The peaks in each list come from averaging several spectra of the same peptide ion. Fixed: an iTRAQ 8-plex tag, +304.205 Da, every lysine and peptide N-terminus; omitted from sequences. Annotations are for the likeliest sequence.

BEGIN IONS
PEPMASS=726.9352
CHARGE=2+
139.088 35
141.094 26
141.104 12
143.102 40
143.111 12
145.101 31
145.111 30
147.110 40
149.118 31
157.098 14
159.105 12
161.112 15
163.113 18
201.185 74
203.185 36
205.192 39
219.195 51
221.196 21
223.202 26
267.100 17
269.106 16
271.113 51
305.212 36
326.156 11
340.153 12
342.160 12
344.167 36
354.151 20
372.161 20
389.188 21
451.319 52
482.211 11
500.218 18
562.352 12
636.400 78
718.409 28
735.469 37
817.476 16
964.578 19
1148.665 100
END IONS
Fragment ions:
intact tag 305.212
y1 451.319
a3 562.352
y3 636.400
b4 718.409
y4 735.469
b5 817.476
y6 964.578
Best candidate: PSTQVGQK (prob. 99%)
Molecular formula: C49[13C]14H109N17[15N]2O19
Theoretical neutral mass: 1451.8558 Da
Explained intensity: 24%
Protein's organism: Escherichia coli

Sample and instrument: The sample originates from Escherichia coli. Fragmentation = HCD.